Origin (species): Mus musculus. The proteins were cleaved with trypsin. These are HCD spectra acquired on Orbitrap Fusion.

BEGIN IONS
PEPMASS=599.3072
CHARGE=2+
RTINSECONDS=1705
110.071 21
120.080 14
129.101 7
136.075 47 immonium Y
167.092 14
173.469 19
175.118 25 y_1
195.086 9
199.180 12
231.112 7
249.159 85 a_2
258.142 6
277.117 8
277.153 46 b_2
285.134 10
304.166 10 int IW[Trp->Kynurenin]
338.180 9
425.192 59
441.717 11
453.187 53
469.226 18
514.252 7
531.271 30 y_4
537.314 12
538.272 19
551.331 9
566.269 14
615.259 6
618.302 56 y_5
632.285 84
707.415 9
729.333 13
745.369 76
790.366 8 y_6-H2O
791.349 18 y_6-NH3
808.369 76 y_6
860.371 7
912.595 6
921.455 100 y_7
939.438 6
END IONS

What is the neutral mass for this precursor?
1196.600 Da, found by subtracting 1.00728 from the m/z and multiplying the difference by 2.

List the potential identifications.
YIIW[Trp->Kynurenin]SPVC[Carbamidomethyl]R (prob. 90%)

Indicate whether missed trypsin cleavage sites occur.
Missed cleavages: none.

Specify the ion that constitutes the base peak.
For m/z 921.455, the assignment is y_7: the last 7 residues (IWSPVCR), charge 1+.